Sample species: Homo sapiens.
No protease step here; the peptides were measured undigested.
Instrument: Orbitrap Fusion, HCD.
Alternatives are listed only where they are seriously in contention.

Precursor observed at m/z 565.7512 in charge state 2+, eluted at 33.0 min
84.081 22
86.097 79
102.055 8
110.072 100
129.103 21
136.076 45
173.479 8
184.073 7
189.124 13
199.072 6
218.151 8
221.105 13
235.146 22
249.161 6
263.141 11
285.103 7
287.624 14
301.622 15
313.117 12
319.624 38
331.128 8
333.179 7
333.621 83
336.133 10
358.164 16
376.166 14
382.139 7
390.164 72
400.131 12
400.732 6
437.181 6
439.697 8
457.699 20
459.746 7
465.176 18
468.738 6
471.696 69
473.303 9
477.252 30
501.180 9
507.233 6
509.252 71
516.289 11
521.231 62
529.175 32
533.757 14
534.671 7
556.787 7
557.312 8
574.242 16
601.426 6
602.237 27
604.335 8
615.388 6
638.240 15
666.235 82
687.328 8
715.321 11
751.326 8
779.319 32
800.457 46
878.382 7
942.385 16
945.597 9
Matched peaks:
  86.097 imm. L/I
  102.055 imm. E
  110.072 imm. H
  136.076 imm. Y
  189.124 y2
  221.105 b2-CH4SO
  235.146 internal-YV-CO
  263.141 internal-YV
  285.103 b2
  333.621 b5++
  336.133 b3-CH4SO
  382.139 internal-DEH
  390.164 b6++
  400.131 b3
  465.176 b4-CH4SO
  471.696 b7++
  501.180 a4
  521.231 b8++
  529.175 b4
  533.757 prec-CH4SO++
  602.237 b5-CH4SO
  638.240 a5
  666.235 b5
  715.321 b6-CH4SO
  751.326 a6
  779.319 b6
  878.382 b7-CH4SO
  942.385 b7
Plausible peptides:
1. HM[Oxidation]DEHLYVA (99%)
Elemental formula: C49H71N13O16S | Theoretical neutral mass: 1129.4862 Da | Share of listed intensity explained: 64% | Bond coverage: 7 of 8 | Protein: Crooked neck-like protein 1 (CRNKL1, Q9BZJ0) | Position in protein: 410-418 | Observed mass: 1129.488 Da | Order not shown by the fragments: H1-M2